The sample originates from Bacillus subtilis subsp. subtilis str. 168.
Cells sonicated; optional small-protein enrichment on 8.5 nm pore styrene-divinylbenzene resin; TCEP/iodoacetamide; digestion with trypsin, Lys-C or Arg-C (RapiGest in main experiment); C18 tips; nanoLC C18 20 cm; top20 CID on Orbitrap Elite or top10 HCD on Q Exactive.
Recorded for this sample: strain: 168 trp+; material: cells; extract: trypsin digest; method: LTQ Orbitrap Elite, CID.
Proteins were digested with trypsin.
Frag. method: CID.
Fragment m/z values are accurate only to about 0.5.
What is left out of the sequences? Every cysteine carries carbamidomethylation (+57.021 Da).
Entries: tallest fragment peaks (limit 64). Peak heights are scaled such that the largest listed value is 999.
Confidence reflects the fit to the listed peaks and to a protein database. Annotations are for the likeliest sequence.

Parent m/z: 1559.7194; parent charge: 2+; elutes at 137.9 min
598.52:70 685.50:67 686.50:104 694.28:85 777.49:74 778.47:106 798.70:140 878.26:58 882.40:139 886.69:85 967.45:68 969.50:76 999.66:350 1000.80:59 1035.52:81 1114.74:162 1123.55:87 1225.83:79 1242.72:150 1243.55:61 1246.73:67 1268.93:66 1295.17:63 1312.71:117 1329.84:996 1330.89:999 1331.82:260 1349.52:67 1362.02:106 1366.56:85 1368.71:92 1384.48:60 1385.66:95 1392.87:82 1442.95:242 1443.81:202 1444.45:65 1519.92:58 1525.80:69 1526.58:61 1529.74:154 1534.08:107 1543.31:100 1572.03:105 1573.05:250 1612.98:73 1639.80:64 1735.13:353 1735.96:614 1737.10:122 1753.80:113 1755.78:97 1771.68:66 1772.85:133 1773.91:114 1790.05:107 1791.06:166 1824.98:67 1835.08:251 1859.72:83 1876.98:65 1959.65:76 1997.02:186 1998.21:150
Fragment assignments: y5 = 598.52, y6 = 685.50, y7 = 798.70, y9 = 999.66, y10 = 1114.74, y11 = 1242.72, y12 = 1329.84, y13 = 1442.95, y14 = 1572.03, y15 = 1735.13, y17 = 1997.02, b5 = 694.28, b11 = 1384.48, b14 = 1790.05, b15 = 1876.98, y11-NH3 = 1225.83, y12-NH3 = 1312.71, b6-H2O = 777.49, b6-NH3 = 778.47, b11-H2O = 1366.56, b12-H2O = 1529.74, b14-NH3 = 1772.85, a12 = 1519.92, y9 13C = 1000.80, y11 13C = 1243.55, y12 13C = 1330.89, y13 13C = 1443.81, b14-NH3 13C = 1773.91, y17 13C = 1998.21
Sequences that fit:
- WDQTYTPDDYVYEISQDNSLSNVPLR | 0.90
Mods: none; Calculated monoisotopic mass: 3117.4203 Da; Error: +1.3 ppm; Share of listed intensity explained: 58%; Bonds covered: 12 of 25; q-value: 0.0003; Species: Bacillus subtilis; Observed mass: 3117.424 Da